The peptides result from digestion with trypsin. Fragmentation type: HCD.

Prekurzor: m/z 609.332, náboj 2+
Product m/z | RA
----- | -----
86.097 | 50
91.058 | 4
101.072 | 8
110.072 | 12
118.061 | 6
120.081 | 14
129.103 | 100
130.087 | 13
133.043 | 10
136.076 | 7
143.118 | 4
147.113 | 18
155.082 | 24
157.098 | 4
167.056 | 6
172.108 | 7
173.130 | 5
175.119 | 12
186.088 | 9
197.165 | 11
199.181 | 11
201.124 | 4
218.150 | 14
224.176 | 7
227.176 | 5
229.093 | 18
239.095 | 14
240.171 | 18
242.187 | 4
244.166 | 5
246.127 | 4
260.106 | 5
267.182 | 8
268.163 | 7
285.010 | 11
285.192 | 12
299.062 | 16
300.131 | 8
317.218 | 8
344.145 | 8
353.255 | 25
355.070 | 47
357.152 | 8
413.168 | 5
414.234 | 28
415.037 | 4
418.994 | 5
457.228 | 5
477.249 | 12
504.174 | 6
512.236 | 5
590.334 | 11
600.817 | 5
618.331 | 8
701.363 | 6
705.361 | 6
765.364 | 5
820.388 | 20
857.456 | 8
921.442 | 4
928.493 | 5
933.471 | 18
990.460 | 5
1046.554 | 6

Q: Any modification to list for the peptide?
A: Yes. Mods: carbamylation on the N-terminus and carbamidomethylation on C7.

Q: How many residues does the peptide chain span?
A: Number of residues: 10.

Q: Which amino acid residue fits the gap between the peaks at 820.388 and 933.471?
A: A gap of 113.083 fits leucine or isoleucine (L/I), residue mass 113.084.

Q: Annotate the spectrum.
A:
147.113,y1
218.150,y2
317.218,y3
477.249,y4
590.334,y5
705.361,y6
820.388,y7
933.471,y8
1046.554,y9
172.108,b1
285.192,b2
129.103,y1-H2O
130.087,y1-NH3
201.124,y2-NH3
267.182,b2-H2O
268.163,b2-NH3
600.817,precursor-NH3 2+
344.145,int. LDD
457.228,int. ILDD
504.174,int. DDIC[+57.0215]
86.097,imm(L/I)
133.043,imm(C(cam))

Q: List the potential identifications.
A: [+43.0058]-KILDDIC[+57.0215]VAK
Est. probability: 99%

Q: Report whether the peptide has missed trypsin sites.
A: Yes; the enzyme missed 1, after K1.

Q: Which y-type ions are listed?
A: y1, y2, y3, y4, y5, y6, y7, y8 and y9.